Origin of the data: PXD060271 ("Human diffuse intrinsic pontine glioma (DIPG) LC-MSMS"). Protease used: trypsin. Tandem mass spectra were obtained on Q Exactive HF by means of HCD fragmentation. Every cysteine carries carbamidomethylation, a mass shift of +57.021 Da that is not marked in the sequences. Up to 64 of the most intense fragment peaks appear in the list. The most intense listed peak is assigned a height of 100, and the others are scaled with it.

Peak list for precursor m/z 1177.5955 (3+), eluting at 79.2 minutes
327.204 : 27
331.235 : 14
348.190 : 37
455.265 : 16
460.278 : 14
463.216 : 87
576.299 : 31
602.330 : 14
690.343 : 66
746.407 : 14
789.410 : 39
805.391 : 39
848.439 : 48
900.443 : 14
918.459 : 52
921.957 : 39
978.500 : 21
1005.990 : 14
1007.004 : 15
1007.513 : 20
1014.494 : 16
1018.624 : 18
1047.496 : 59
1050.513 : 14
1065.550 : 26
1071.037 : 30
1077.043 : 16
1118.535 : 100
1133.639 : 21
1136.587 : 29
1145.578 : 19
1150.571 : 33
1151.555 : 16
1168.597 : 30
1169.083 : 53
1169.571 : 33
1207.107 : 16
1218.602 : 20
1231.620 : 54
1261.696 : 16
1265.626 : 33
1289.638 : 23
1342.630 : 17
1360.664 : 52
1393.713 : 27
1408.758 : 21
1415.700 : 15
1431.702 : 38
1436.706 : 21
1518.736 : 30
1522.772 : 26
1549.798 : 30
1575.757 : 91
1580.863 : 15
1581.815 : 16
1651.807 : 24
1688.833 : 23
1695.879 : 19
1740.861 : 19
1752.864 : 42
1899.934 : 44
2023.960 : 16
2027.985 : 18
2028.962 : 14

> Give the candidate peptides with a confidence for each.
TIGTKPVAHIDQFTADM[+15.9949]LGSAELAEEVNLN[+0.9840]GSGK
Match confidence: highly likely

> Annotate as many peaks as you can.
327.20: int. TKP | 348.19: y4 | 463.22: y5 | 576.30: y6 | 690.34: y7 | 746.41: b14-H2O(2+) | 789.41: y8 | 848.44: b16(2+) | 900.44: y9-H2O | 918.46: y9 | 921.96: b17(2+) | 978.50: b18(2+) | 1007.00: b19(2+) | 1007.51: b19(2+) isotope | 1018.62: b10 | 1047.50: y10 | 1050.51: b20(2+) | 1077.04: b21-H2O(2+) | 1118.54: y11 | 1133.64: b11 | 1150.57: b22(2+) | 1207.11: b23(2+) | 1231.62: y12 | 1261.70: b12 | 1360.66: y13 | 1408.76: b13 | 1431.70: y14 | 1518.74: y15 | 1575.76: y16 | 1580.86: b15 | 1688.83: y17 | 1695.88: b16

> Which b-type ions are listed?
b10, b11, b12, b13, b15, b16, b17, b18, b19, b20, b22 and b23.